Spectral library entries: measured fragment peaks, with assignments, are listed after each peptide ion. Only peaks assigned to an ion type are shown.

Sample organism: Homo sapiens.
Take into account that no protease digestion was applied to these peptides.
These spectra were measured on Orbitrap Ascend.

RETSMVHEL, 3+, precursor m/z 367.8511
110.071  54 H immonium
112.087  7 R-17 immonium
209.140  12 VH-28 internal
237.135  94 VH internal
239.114  9 HE-28 internal
243.134  12 y2-18
249.098  14 HE-18 internal
258.156  14 a2
267.109  35 HE internal
269.126  6 b2-17
286.151  44 b2
359.204  21 a3
366.178  42 VHE internal
387.199  50 b3
398.204  70 y3
412.195  7 b7-18^2+
446.236  36 a4
456.220  58 b4-18
474.231  100 b4
497.219  10 MVHE internal
497.272  55 y4
577.277  12 a5
605.272  11 b5
628.312  19 y5
715.342  6 y6
Certainty: confident

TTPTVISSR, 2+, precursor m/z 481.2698
171.113  5 TP-28 internal
173.129  2 TV-28 internal
175.108  7 a2
175.119  2 y1
181.097  2 TP-18 internal
183.113  1 TV-18 internal
185.092  1 b2-18
199.108  3 TP internal
201.124  2 TV internal
203.103  6 b2
280.166  2 PTV-18 internal
298.176  1 PTV internal
349.183  3 y3
462.267  11 y4
561.336  17 y5
662.384  18 y6
741.427  2 y7-18
759.436  100 y7
Certainty: confident

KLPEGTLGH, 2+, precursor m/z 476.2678
110.071  5 H immonium
156.077  7 y1
195.088  1 y2-18
199.108  2 PE-28 internal
213.098  5 y2
224.176  4 b2-18
225.160  1 b2-17
227.103  2 PE internal
242.186  6 b2
284.124  1 PEG internal
326.182  2 y3
346.672  2 y7-18^2+
385.173  2 PEGT internal
412.219  1 y8^2+
427.235  2 y4
484.252  6 y5
498.258  1 PEGTL internal
613.294  3 y6
692.337  5 y7-18
710.348  100 y7
796.465  2 b8
823.433  6 y8
951.523  24 precursor
Certainty: confident

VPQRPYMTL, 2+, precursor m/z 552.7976
132.102  5 y1
136.076  29 Y immonium
215.139  5 y2-18
233.150  11 y2
494.261  26 y8-18^2+
543.794  6 precursor-18^2+
773.378  15 PQRPYM internal
780.413  6 y6
844.447  4 a7
872.445  19 b7
908.467  21 y7
1005.522  100 y8
Certainty: confident

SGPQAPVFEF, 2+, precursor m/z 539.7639
120.081  100 F immonium
166.086  33 y1
169.134  10 PV-28 internal
197.128  7 PV internal
219.149  7 VF-28 internal
226.119  19 PQ internal
247.143  4 VF internal
277.119  68 y2-18
344.198  5 PVF internal
352.163  5 b4-18
370.173  10 b4
423.199  9 b5-18
424.184  17 b5-17
441.210  23 b5
442.198  6 y3
473.240  15 PVFE internal
609.335  5 a7
637.330  28 b7
638.324  19 y5
709.359  7 y6
767.382  13 b8-17
784.399  18 b8
885.444  6 a9
913.438  11 b9
Certainty: confident